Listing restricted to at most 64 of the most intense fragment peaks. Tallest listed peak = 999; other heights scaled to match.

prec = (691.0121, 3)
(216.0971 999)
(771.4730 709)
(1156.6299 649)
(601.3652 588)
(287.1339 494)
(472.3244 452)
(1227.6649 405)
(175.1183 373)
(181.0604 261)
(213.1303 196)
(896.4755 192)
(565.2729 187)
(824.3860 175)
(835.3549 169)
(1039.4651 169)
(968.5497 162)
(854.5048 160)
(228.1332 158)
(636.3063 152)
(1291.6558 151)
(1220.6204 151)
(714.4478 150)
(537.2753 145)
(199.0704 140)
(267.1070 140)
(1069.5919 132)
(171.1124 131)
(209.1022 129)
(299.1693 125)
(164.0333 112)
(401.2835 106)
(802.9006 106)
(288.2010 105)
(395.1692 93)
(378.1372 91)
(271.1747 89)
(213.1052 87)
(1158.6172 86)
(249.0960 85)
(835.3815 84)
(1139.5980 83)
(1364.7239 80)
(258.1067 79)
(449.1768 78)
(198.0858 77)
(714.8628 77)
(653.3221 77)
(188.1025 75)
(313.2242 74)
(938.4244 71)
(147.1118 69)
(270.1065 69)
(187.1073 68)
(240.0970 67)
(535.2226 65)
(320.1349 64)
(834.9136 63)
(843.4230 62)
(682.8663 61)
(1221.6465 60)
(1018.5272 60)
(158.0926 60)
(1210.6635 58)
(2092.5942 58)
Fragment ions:
175.12  y1
288.20  y2
401.28  y3
472.32  y4
601.37  y5
714.45  y6
771.47  y7
1220.62  y11
1291.66  y12
714.86  y13 2+
843.42  y15 2+
216.10  b2
287.13  b3
938.42  b9
1039.47  b10
158.09  y1-NH3
271.17  y2-NH3
854.50  y8-CH4SO
968.55  y9-CH4SO
1069.59  y10-CH4SO
1156.63  y11-CH4SO
1227.66  y12-CH4SO
1364.72  y13-CH4SO
682.87  y13-CH4SO 2+
834.91  y15-NH3 2+
198.09  b2-H2O
199.07  b2-NH3
270.11  b3-NH3
188.10  a2
171.11  AV internal
209.10  HA internal
228.13  VQ internal
240.10  QE-H2O internal
249.10  EH-H2O internal
258.11  QE internal
267.11  EH internal
299.17  QAV internal
Call: SQAVQEHASTNM(ox)GLEAIIR
Chance of being right: 0.99
Competing matches: none
Modifications: oxidation on M12
Monoisotopic mass: 2070.0164 Da
Backbone bonds with an ion: 15 of 18
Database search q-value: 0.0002
Protein match: Nuclear receptor corepressor 2 (NCOR2, Q9Y618)
Taxon: Homo sapiens
Precursor neutral mass: 2070.014 Da
Order not shown by the fragments: S1-Q2, Q5-E6, N11-M12

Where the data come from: Biological source: Homo sapiens. Conditions of this sample: material: cells; extract: streptavidin pull-down of biotinylated proteins. The sample was digested using trypsin. Mass spectrometer used: Q Exactive HF. The peak lists were processed by MaxQuant, which moves fragments of known charge to their 1+ m/z.